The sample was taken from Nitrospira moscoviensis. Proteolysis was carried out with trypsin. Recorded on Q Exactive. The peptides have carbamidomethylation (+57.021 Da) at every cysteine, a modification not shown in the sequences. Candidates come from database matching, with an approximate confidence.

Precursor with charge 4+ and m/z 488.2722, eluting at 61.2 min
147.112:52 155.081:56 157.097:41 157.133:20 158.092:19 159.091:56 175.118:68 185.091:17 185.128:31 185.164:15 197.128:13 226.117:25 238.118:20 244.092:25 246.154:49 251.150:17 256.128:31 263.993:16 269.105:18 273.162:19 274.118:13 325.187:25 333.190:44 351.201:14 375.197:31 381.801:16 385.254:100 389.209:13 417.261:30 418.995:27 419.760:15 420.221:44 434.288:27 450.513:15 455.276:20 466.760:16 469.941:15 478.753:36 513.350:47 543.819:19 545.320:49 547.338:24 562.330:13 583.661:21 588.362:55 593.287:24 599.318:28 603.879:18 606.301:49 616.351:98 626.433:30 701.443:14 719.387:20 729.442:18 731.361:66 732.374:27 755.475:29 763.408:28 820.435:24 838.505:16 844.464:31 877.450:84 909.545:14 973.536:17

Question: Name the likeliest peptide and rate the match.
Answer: SPQVMHLALAM(+15.99)ELKPLR (0.98)

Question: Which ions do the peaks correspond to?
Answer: 175.12 is y1 +R, 385.25 is y3 +PL, 513.35 is y4 +K, 626.43 is y5 +L, 755.48 is y6 +E, 325.19 is y8³⁺ +AM(+15.99), 543.82 is y9²⁺ +L, 469.94 is y12³⁺ +HLA, 185.09 is b2 +SP, 158.09 is y1-NH3, 909.55 is y8-CH4SO, 157.10 is a2, 593.29 is internal-PQVMH

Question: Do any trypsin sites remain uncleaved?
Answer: Missed sites: 0.

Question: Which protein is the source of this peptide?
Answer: PIN domain-containing protein (NITMOv2_3173, A0A0K2GG26), residues 104 to 120.

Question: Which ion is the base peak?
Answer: You are looking at y3 at m/z 385.254, which corresponds to the last 3 residues (PLR), charge 1+.